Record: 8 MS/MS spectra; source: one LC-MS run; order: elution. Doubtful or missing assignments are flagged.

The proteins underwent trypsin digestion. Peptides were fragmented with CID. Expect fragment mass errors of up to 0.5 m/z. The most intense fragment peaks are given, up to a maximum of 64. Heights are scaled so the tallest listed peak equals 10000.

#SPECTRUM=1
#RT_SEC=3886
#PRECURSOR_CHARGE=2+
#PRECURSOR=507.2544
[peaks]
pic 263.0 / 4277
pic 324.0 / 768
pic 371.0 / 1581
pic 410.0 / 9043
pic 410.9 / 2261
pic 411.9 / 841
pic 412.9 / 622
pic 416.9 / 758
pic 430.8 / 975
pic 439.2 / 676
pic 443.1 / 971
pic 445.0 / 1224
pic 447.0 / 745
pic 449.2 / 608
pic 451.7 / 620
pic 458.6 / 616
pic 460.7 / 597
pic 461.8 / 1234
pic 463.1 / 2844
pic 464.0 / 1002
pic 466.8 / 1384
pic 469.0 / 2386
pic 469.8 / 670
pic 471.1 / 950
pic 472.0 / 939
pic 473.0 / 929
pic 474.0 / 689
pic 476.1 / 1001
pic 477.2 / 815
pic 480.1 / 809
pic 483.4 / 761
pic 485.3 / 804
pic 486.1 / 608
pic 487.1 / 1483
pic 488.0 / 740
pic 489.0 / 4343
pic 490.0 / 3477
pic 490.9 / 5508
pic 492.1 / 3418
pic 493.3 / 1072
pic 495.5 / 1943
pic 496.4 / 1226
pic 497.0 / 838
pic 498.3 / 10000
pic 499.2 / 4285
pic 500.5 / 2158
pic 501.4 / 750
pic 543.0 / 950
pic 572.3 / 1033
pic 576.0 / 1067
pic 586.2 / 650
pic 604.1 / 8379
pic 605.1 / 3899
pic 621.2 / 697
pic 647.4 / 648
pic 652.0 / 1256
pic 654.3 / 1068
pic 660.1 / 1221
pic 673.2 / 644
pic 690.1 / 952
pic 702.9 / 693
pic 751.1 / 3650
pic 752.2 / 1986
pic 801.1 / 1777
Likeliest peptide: unidentified
Precursor neutral mass: 1012.494 Da

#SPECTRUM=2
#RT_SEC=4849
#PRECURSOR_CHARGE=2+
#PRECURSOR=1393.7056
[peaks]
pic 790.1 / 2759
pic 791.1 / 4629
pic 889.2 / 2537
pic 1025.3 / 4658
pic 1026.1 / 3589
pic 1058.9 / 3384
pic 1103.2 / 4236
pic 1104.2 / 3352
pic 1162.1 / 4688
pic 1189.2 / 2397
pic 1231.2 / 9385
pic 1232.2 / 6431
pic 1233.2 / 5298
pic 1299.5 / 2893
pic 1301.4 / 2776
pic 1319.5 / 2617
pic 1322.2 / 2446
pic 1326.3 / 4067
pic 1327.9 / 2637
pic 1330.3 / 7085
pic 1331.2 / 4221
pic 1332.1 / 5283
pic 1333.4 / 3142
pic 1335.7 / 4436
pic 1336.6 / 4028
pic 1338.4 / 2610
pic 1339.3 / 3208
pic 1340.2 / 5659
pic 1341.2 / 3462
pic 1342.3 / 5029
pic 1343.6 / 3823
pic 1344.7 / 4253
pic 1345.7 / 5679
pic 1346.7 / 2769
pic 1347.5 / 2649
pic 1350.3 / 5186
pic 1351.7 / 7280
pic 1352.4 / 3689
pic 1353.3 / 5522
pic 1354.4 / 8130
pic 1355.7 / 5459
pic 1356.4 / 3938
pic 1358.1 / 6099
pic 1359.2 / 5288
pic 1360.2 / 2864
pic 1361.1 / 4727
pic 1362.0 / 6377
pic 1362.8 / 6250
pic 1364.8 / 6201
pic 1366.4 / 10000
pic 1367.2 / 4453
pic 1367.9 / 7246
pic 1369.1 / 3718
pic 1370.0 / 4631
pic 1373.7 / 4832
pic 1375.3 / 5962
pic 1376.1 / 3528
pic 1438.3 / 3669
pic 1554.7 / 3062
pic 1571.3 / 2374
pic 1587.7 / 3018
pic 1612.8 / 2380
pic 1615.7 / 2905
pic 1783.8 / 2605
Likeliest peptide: EAM(+15.99)NILQNLQGNIVGADVVEFNPQR at M+1 (20%); else NPKLFVFGNSYADTGNMKPTALSWK (20%)
Different peptides fit this precursor.
Precursor neutral mass: 2785.397 Da (M+1 peak)
Fragment ions, taking the likeliest candidate: 790.1 y(6), 889.2 y(7), 1103.2 y(9), 1231.2 y(11), 1330.3 y(12), 1342.3 b(12), 1554.7 b(14), 1319.5 y(24)-H2O++, 1025.3 b(9)-H2O, 1104.2 y(9) isotope, 1232.2 y(11) isotope, 1331.2 y(12) isotope

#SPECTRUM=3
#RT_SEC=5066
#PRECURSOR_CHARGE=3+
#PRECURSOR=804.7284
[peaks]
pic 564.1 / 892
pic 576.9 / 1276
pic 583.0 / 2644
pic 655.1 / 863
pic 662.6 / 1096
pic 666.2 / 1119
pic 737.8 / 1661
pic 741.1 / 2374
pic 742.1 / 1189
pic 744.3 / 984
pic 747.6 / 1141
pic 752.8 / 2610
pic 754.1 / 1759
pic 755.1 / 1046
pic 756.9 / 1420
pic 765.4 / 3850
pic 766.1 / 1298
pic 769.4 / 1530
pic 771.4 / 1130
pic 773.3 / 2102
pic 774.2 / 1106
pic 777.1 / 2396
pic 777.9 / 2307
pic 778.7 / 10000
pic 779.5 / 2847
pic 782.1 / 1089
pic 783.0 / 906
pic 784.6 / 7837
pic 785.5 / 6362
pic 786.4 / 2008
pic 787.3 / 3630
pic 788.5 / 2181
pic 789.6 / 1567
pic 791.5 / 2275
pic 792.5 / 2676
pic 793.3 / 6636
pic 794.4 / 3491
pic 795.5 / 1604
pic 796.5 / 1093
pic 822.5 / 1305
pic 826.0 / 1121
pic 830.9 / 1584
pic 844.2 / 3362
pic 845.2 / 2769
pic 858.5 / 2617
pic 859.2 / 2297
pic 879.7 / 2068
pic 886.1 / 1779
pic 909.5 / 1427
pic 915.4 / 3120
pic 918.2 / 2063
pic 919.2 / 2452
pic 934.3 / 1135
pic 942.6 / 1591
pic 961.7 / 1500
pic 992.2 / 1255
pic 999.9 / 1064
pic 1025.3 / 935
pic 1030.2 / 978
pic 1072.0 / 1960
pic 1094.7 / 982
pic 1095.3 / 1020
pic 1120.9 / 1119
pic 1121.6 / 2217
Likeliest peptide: unidentified
Precursor neutral mass: 2411.163 Da

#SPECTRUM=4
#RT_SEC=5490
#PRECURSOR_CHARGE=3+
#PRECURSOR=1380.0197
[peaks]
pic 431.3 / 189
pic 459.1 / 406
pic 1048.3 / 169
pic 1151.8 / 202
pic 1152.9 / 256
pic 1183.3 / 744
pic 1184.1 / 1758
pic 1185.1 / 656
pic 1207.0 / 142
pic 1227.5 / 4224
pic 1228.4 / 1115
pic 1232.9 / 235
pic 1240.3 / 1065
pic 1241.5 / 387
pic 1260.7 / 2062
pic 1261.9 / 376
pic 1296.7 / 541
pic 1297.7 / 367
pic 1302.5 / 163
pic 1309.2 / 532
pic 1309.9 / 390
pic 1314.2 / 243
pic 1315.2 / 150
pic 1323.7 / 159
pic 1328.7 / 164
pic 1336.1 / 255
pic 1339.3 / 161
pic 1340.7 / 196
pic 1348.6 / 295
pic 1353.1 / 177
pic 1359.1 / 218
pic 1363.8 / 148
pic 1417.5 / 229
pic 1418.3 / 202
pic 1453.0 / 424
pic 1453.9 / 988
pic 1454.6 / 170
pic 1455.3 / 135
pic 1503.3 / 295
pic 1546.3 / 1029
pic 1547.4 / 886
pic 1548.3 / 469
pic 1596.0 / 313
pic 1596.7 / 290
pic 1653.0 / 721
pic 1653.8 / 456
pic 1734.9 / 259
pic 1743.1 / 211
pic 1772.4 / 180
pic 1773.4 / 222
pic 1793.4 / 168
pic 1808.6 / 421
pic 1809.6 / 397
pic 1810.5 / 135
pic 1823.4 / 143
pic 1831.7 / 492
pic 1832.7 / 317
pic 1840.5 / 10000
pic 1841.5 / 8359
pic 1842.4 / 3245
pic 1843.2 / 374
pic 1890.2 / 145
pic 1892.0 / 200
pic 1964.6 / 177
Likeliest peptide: VIFVPDYNVSVAELLIPASELSQHISTAGM(+15.99)EASGTSNM(+15.99)K (35%)
Precursor neutral mass: 4137.037 Da
Fragment ions: 1183.3 y(23)++, 1240.3 y(24)++, 1296.7 y(25)++, 1417.5 y(27)++, 1546.3 y(30)++, 1596.0 y(31)++, 1653.0 y(32)++, 1840.5 y(35)++, 1227.5 y(35)+++, 1260.7 y(36)+++, 1309.2 y(37)+++, 459.1 b(4), 1359.1 b(25)-H2O++, 1453.9 b(27)-NH3++

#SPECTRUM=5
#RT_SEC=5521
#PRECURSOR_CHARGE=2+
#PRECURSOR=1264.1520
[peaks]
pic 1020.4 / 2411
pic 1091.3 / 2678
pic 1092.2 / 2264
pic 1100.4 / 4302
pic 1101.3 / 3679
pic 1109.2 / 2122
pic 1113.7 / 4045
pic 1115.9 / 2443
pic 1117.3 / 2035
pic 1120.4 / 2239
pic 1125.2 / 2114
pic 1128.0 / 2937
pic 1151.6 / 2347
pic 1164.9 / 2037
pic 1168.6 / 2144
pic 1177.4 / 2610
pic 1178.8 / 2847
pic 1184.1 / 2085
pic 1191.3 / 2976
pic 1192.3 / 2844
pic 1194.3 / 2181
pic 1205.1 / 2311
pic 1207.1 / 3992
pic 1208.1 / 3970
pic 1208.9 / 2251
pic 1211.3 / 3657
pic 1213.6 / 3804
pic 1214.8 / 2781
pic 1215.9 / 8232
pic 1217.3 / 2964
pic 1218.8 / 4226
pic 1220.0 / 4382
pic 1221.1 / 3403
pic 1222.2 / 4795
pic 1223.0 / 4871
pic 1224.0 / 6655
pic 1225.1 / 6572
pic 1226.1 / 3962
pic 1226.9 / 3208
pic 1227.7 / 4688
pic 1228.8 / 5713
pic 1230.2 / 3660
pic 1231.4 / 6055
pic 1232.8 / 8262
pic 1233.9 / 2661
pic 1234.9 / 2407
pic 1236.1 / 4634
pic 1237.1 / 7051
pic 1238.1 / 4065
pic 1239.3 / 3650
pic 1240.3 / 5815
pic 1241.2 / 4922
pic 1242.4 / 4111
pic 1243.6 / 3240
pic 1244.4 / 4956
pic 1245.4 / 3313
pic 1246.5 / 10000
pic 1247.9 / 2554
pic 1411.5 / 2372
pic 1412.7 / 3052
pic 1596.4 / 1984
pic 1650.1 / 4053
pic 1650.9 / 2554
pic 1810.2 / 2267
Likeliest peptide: VPLYWGITADGYVAFANDAELLK at M+1 (50%); else KTDGLTGSNIQQALFC(+57.02)ITEKFR (15%)
Different peptides fit this precursor.
Precursor neutral mass: 2526.289 Da (M+1 peak)
Fragment ions, taking the likeliest candidate: 1020.4 y(9), 1109.2 y(20)++

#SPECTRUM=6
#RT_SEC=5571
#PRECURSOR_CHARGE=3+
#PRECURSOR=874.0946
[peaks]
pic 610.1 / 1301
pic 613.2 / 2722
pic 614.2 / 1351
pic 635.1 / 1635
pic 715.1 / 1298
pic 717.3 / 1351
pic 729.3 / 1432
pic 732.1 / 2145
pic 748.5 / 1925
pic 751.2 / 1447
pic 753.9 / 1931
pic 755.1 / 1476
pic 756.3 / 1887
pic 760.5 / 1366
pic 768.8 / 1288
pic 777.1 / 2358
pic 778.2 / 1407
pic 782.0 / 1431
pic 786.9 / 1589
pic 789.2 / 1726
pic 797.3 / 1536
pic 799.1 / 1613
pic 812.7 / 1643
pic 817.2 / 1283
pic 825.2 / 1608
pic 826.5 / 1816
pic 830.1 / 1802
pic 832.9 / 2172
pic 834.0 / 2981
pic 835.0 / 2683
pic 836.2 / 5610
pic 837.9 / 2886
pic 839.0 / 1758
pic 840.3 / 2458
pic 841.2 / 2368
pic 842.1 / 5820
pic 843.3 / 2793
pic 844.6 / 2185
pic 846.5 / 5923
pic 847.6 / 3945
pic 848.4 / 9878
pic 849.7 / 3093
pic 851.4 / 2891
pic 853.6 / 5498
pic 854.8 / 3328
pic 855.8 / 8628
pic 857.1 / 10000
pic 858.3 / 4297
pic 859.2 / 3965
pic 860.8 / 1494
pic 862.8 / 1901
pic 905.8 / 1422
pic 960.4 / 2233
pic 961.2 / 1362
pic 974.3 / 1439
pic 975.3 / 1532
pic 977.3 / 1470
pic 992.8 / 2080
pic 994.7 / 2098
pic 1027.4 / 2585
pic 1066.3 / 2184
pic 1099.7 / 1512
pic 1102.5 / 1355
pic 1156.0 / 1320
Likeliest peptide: VATFSEFNNLINLESWYELDSK at M+1 (20%); else KTLIM(+15.99)NDEGAEIDSIDVIRDNDK (10%)
Different peptides fit this precursor.
Precursor neutral mass: 2619.262 Da (M+1 peak)
Fragment ions, taking the likeliest candidate: 1027.4 y(8)

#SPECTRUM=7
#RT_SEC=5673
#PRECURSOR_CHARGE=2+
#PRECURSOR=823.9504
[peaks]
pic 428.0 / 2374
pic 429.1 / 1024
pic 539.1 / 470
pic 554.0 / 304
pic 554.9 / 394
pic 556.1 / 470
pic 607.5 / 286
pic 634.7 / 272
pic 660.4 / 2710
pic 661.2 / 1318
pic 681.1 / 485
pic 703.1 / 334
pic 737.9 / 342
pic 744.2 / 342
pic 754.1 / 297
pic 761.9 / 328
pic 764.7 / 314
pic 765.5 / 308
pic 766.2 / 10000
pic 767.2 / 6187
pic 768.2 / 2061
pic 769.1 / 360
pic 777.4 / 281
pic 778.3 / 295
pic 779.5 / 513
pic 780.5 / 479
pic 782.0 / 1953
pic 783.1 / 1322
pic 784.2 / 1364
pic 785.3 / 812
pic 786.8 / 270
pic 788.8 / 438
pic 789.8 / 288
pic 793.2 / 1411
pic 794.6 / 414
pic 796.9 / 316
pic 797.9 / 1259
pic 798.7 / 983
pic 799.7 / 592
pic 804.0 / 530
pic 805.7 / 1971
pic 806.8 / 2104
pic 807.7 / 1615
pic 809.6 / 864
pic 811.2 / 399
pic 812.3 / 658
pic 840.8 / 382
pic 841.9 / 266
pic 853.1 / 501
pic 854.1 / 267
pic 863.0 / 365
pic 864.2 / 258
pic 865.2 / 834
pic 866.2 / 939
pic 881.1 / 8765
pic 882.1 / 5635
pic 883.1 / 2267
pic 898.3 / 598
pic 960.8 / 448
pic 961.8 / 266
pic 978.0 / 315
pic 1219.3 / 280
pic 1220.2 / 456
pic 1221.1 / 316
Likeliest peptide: (+27.99)-IWPEDLVPLQPVGR (85%)
Precursor mass error: +2.1 ppm | Matched intensity: 53% | Precursor neutral mass: 1645.886 Da
Fragment ions: 428.0 y(4), 556.1 y(5), 766.2 y(7), 865.2 y(8), 660.4 y(12)++, 554.0 b(4), 782.0 b(6), 881.1 b(7), 539.1 y(5)-NH3, 754.1 a(6), 767.2 y(7) isotope, 882.1 b(7) isotope

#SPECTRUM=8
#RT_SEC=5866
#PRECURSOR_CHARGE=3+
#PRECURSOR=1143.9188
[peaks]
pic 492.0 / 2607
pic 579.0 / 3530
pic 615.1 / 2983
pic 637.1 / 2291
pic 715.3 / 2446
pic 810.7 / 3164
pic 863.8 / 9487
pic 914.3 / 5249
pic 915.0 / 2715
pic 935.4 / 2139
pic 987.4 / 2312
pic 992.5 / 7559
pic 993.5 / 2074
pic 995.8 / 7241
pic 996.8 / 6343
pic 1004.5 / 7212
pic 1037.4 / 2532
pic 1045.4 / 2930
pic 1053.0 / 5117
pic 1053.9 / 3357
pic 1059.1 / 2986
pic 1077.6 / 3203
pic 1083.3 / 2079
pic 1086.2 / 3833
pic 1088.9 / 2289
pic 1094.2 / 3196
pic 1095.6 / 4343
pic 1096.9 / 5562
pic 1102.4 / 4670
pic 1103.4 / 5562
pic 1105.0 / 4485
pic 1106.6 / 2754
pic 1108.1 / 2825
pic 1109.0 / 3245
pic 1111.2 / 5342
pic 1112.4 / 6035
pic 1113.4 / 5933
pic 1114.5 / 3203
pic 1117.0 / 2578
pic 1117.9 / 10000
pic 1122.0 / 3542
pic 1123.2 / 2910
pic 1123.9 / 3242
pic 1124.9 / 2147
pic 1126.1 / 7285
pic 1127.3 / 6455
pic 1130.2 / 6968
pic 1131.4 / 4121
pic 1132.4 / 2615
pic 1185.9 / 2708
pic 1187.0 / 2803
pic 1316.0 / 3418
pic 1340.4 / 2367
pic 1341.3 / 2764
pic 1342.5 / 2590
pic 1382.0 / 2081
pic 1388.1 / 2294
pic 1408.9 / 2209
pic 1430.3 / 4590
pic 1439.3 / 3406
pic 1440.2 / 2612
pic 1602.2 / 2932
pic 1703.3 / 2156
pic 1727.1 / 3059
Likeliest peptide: VLIDNIEDFAPIVYTP(+15.99)TVGLVC(+57.02)QNYSGLFR (30%)
Precursor neutral mass: 3428.735 Da
Fragment ions: 1727.1 y(15), 863.8 y(15)++, 914.3 y(16)++, 995.8 y(17)++, 1045.4 y(18)++, 1102.4 y(19)++, 1185.9 y(21)++, 1382.0 y(24)++, 1094.2 b(20)++